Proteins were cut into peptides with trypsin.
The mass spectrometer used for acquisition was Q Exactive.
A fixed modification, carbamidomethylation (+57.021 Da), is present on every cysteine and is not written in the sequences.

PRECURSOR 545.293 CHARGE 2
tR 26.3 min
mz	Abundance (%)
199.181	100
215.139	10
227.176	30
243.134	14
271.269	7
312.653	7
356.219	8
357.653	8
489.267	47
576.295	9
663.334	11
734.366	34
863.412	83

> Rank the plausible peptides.
IIEASSPASSK
Confidence in the match: 99%

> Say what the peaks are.
199.181 = a2, 863.412 = y9, 489.267 = y5, 734.366 = y8, 227.176 = b2, 243.134 = internal IE, 663.334 = y7, 215.139 = internal IE-CO, 576.295 = y6, 356.219 = b3

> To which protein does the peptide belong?
Signal peptidase complex subunit 3 (THAPSDRAFT_9852, B8CCG8, Thalassiosira pseudonana), residues 106 to 116.